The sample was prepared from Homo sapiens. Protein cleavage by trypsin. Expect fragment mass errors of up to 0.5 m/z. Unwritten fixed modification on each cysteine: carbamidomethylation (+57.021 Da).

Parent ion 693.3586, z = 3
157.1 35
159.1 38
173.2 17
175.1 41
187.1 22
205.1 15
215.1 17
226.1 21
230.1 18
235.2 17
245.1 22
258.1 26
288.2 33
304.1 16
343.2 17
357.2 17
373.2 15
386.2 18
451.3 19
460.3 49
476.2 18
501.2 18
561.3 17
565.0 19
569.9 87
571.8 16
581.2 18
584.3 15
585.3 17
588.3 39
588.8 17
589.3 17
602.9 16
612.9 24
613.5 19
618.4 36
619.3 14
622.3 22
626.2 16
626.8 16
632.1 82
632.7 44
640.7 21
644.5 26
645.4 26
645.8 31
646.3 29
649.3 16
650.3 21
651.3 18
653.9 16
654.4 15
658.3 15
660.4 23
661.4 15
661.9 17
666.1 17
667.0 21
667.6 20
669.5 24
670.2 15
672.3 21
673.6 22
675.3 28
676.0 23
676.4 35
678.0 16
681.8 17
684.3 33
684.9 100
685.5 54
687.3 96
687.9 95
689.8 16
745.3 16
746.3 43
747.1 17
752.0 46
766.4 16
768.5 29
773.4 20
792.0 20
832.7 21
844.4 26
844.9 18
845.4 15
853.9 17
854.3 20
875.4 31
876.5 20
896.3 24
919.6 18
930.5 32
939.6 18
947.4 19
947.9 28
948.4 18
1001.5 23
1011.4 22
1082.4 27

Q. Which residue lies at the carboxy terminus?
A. It is arginine (R).

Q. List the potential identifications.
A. {"AIGPHLAKDGDKEQNSELR": 0.99}

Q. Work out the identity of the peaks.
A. prec-H2O+++ = 687.3 | y17+++ = 632.1 | y6 = 746.3 | y1 = 175.1 | y10++ = 588.3 | y5 = 618.4 | a2 or y1-H2O = 157.1 | y2 = 288.2 | y11++ = 645.8 | y7 = 875.4 | b7 = 660.4 | b13++ = 667.0 | y7 M+1 = 876.5 | y17++ = 947.4 | b5 = 476.2 | y13++ = 745.3 | y5 M+1 = 619.3

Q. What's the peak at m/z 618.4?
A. It is y5 at m/z 618.4: the last 5 residues (NSELR), charge 1+.